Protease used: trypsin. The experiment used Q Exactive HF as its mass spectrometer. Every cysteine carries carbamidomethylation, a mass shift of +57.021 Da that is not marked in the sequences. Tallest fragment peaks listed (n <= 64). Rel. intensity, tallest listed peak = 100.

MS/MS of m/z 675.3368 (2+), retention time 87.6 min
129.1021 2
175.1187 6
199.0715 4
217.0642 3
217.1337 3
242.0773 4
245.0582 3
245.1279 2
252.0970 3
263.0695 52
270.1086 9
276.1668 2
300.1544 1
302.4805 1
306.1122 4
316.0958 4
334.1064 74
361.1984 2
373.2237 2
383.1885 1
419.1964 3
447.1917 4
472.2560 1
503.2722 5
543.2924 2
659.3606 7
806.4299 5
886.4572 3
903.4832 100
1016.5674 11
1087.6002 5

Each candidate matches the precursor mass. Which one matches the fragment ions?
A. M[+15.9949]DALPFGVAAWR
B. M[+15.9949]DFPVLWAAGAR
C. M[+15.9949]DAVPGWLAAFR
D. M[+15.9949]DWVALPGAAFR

(A)
Ion matches (b and y): 11 for A, 3 for B, 5 for C and 3 for D.

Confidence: 99%
What each peak is: 903.4832 -> y8; 334.1064 -> b3; 263.0695 -> b2; 1016.5674 -> y9; 270.1086 -> b3-CH4SO; 659.3606 -> y6; 175.1187 -> y1; 1087.6002 -> y10; 806.4299 -> y7; 503.2722 -> y4; 447.1917 -> b4; 306.1122 -> a3; 316.0958 -> b3-H2O; 199.0715 -> b2-CH4SO; 217.1337 -> int PF-CO; 886.4572 -> y8-NH3; 419.1964 -> a4; 245.0582 -> b2-H2O; 543.2924 -> int PFGVAA; 361.1984 -> y2; 245.1279 -> int PF; 300.1544 -> int DAL; 472.2560 -> int PFGVA